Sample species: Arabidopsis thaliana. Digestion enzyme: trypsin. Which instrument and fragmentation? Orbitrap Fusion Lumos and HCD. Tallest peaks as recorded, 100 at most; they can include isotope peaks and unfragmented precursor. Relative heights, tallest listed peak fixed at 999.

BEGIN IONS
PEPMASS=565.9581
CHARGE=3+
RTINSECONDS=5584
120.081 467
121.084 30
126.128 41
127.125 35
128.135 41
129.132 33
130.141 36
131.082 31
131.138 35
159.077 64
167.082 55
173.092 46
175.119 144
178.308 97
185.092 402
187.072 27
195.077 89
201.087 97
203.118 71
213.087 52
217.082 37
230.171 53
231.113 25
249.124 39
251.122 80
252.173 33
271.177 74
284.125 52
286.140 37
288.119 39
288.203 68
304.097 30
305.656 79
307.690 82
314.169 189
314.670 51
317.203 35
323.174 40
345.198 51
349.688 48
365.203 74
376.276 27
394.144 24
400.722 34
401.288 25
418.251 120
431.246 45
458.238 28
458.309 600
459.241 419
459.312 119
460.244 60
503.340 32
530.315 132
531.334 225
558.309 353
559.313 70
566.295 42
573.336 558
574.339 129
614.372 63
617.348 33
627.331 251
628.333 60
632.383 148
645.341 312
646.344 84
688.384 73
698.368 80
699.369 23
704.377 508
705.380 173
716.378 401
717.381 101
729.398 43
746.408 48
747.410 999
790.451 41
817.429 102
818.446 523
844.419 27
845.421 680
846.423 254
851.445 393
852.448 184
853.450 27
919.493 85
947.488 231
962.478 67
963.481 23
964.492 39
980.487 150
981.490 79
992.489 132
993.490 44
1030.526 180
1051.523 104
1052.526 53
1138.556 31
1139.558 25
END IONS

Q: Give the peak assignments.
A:
- y1+, 175.119
- y2+, 288.203
- y3+, 401.288
- y4+, 458.309
- y5+, 573.336
- y6+, 704.377
- y7+, 851.445
- y8+, 980.487
- y9+, 1051.523
- y10+, 1138.556
- b1+, 345.198
- b2+, 459.241
- b3+, 558.309
- b4+, 645.341
- b5+, 716.378
- b6+, 845.421
- b7+, 992.489
- y2-NH3+, 271.177
- y8-H2O+, 962.478
- b4-H2O+, 627.331
- b5-H2O+, 698.368
- a1+, 317.203
- a2+, 431.246
- a3+, 530.315
- a4+, 617.348
- a5+, 688.384
- a6+, 817.429
- a7+, 964.492
- internal SA-CO, 131.082
- internal SA, 159.077
- internal AE-CO, 173.092
- internal AE, 201.087
- internal DGI, 286.140
- internal SAE, 288.119
- internal MDG, 304.097
- internal FMD, 394.144
- immonium F, 120.081
- tag ion, 230.171
- reporter ion, 126.128
- reporter ion, 127.125
- reporter ion, 128.135
- reporter ion, 129.132
- reporter ion, 130.141
- reporter ion, 131.138
- immonium F 13C, 121.084
- y4+ 13C, 459.312
- b2+ 13C, 460.244
- b3+ 13C, 559.313
- y5+ 13C, 574.339
- b4-H2O+ 13C, 628.333
- b4+ 13C, 646.344
- b5-H2O+ 13C, 699.369
- y6+ 13C, 705.380
- b5+ 13C, 717.381
- b6+ 13C, 846.423
- y7+ 13C, 852.448
- y7+ 13C2, 853.450
- y8-H2O+ 13C, 963.481
- y8+ 13C, 981.490
- b7+ 13C, 993.490
- y9+ 13C, 1052.526
- y10+ 13C, 1139.558

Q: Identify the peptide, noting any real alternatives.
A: [TMT6plex]-DNVSAEFMDGILR [confident]

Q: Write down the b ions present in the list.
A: b1, b2, b3, b4, b5, b6 and b7.

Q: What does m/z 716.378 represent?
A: You are looking at b5+ at m/z 716.378, which corresponds to the first 5 residues (DNVSA), charge 1+.

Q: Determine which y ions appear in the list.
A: y1, y2, y3, y4, y5, y6, y7, y8, y9 and y10.

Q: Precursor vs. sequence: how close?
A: Against the calculated m/z of 565.9573, the error is +1.4 ppm.